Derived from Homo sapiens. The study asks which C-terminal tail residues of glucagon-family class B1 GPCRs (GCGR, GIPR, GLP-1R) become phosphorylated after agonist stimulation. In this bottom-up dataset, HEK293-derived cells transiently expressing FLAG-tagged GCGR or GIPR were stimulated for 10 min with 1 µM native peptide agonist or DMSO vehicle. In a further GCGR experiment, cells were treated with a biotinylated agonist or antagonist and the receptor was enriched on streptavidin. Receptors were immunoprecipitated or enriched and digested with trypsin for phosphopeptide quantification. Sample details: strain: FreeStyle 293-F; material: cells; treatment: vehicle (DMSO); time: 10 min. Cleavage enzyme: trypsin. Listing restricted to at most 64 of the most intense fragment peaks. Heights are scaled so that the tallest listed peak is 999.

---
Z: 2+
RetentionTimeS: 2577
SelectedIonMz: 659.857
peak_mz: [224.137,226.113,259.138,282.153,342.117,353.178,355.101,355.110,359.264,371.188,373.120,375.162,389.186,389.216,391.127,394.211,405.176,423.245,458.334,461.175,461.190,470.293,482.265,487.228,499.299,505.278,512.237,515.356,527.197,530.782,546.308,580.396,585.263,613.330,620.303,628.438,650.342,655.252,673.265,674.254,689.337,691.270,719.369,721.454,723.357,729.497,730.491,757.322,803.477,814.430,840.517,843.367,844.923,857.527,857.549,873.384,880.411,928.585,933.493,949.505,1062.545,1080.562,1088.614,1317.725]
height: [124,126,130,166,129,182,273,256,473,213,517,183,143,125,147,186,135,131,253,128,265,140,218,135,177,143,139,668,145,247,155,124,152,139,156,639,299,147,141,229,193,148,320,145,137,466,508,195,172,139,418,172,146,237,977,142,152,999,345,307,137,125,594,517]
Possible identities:
- ETC[+57.0215]AQTLGVVLK (0.99)
Mods: carbamidomethylation on C3; Monoisotopic mass: 1317.6962 Da; Bond coverage: 8 of 11; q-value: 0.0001; Protein: TATA-binding protein-associated factor 172 (BTAF1, O14981); Location: 369-380; Species: Homo sapiens; Neutral mass: 1317.699 Da; Order taken from the database: E1-T2, V10-K12
Peak identities: 359.264 [y3] | 373.120 [b3-H2O] | 391.127 [b3] | 458.334 [y4] | 515.356 [y5] | 628.438 [y6] | 673.265 [b6-H2O] | 674.254 [b6-NH3] | 691.270 [b6] | 729.497 [y7] | 840.517 [y8-NH3] | 843.367 [b8-H2O] | 857.549 [y8] | 928.585 [y9] | 1088.614 [y10]